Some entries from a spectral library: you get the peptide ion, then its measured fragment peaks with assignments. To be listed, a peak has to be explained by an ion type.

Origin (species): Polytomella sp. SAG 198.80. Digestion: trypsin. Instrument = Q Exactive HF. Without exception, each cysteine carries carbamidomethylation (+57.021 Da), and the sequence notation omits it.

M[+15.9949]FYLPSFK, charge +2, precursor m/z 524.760
(120.0802,27.1) imm F
(129.1015,16.9) y1-H2O
(130.0856,7.7) y1-NH3
(136.0748,43.3) imm Y
(147.1117,14.0) y1
(267.1140,19.4) a2
(276.1678,5.2) y2-H2O
(294.1792,17.0) y2
(295.1086,8.0) b2
(314.1462,7.5) PSF-H2O internal
(332.1599,4.6) PSF internal
(363.1996,4.0) y3-H2O
(381.2098,16.1) y3
(394.1700,12.2) b3-CH4SO
(458.1705,18.2) b3
(478.2623,100.0) y4
(492.7596,8.5) p-CH4SO++
(507.2553,12.7) b4-CH4SO
(591.3469,26.6) y5
(754.4070,33.3) y6
How sure: almost certain

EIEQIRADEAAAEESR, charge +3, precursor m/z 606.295
(175.1190,5.2) y1
(215.1390,11.9) a2
(262.1508,6.6) y2
(391.1939,6.1) y3
(482.2239,5.8) b4-H2O
(520.2371,18.1) y4
(591.2726,34.4) y5
(602.7767,14.1) y11++
(659.3245,23.3) y12++
(662.3110,38.6) y6
(714.3479,16.5) y13-H2O++
(723.3502,29.0) y13++
(733.3492,19.0) y7
(778.8644,7.4) y14-H2O++
(779.3644,14.0) y14-NH3++
(787.8708,100.0) y14++
(862.3904,13.6) y8
(937.4698,14.2) b8-H2O
(977.4101,6.2) y9
(1066.5199,43.4) b9-H2O
(1137.5508,18.0) b10-H2O
How sure: almost certain